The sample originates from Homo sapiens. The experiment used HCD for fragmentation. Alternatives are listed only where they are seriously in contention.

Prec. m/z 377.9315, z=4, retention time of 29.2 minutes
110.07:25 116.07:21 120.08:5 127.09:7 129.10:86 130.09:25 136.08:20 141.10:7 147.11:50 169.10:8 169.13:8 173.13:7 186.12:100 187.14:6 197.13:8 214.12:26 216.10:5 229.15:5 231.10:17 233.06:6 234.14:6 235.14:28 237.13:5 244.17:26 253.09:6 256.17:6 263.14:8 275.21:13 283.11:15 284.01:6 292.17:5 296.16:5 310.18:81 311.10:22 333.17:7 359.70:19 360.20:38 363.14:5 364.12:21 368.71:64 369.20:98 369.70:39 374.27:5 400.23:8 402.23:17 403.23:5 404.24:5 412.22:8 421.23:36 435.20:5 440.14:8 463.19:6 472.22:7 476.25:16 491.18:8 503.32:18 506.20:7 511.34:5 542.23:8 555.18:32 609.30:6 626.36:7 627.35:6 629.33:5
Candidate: M(ox)YEDISQDHVKK (99%)
Modifications: oxidation on M1
Elemental formula: C64H101N17O23S
Calculated monoisotopic mass: 1507.6977 Da
Mass error: -0.5 ppm
Intensity explained: 45%
Bonds covered: 9 of 11
From protein: Ubiquitin-like-conjugating enzyme ATG3 (ATG3, Q9NT62)
Location: 232-243
Taxon: Homo sapiens
Order not shown by the fragments: M1-Y2, S6-Q7
Labelled peaks: 147.11: y1 +K, 275.21: y2 +K, 374.27: y3 +V, 511.34: y4 +H, 256.17: y4++, 626.36: y5 +D, 421.23: y7++ +SQ, 311.10: b2 +M(ox)Y, 440.14: b3 +E, 555.18: b4 +D, 129.10: y1-H2O, 130.09: y1-NH3, 368.71: y6-H2O++, 369.20: y6-NH3++, 412.22: y7-H2O++, 491.18: b4-CH4SO, 283.11: a2, 110.07: Imm-H, 136.08: Imm-Y